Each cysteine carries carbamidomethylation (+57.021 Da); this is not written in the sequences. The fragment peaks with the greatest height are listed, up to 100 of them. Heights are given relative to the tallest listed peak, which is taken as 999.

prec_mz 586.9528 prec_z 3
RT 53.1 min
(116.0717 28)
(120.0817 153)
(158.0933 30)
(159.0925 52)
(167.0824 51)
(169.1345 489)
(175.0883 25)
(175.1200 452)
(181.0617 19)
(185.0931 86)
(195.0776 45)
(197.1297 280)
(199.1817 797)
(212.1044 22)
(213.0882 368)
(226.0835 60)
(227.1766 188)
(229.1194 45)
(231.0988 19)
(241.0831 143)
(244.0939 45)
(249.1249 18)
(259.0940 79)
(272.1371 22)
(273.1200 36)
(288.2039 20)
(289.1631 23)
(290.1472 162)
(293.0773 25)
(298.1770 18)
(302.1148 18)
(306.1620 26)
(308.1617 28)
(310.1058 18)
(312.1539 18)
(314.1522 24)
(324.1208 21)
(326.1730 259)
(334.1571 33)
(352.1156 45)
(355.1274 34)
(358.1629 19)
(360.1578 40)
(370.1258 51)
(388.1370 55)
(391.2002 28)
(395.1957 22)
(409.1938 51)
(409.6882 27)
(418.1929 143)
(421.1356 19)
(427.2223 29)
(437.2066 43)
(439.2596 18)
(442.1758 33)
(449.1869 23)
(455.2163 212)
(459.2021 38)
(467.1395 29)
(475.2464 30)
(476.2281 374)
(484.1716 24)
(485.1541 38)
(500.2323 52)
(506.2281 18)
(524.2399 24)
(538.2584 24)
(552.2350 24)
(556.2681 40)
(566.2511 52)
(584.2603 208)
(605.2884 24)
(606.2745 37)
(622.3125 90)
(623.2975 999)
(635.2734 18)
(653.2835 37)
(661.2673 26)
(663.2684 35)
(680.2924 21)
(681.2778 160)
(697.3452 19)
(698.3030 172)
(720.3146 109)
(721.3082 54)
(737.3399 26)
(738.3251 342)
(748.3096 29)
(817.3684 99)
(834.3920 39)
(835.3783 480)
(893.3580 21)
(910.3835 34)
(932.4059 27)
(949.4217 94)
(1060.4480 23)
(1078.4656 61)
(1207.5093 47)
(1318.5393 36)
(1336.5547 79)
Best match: IIPVEEENPDFWN[Deamidated]R (near certain, 99%)
Elemental formula: C80H115N19O26 | Monoisotopic mass: 1757.8261 Da | Precursor mass error: +6.0 ppm | Share of listed intensity explained: 83%
Annotated peaks: F immonium at 120.0817, y1-NH3 at 158.0933, W immonium at 159.0925, PV-CO internal at 169.1345, y1 at 175.1200, PD-CO internal at 185.0931, PV internal at 197.1297, a2 at 199.1817, NP internal at 212.1044, PD internal at 213.0882, EN-H2O internal at 226.0835, b2 at 227.1766, VE internal at 229.1194, EE-CO internal at 231.0988, EE-H2O internal at 241.0831, EN internal at 244.0939, EE internal at 259.0940, y2-H2O at 272.1371, y2-NH3 at 273.1200, y2 at 290.1472, WN[Deamidated] internal at 302.1148, FW-CO internal at 306.1620, PVE-H2O internal at 308.1617, y4++ at 312.1539, PVE internal at 326.1730, FW internal at 334.1571, VEE internal at 358.1629, PDF internal at 360.1578, EEE-H2O internal at 370.1258, EEE internal at 388.1370, y6++ at 418.1929, IPVE internal at 439.2596, DFW internal at 449.1869, PVEE internal at 455.2163, y3-NH3 at 459.2021, y3 at 476.2281, PVEEE internal at 584.2603, y4-H2O at 605.2884, y4-NH3 at 606.2745, y4 at 623.2975, PDFWN[Deamidated] internal at 661.2673, PVEEEN internal at 698.3030, y5-H2O at 720.3146, y5 at 738.3251, y6-H2O at 817.3684, y6 at 835.3783, y7 at 949.4217, y8-H2O at 1060.4480, y8 at 1078.4656, y9 at 1207.5093, y10-H2O at 1318.5393, y10 at 1336.5547

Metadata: Derived from Homo sapiens. The technique used to fragment the peptides was HCD.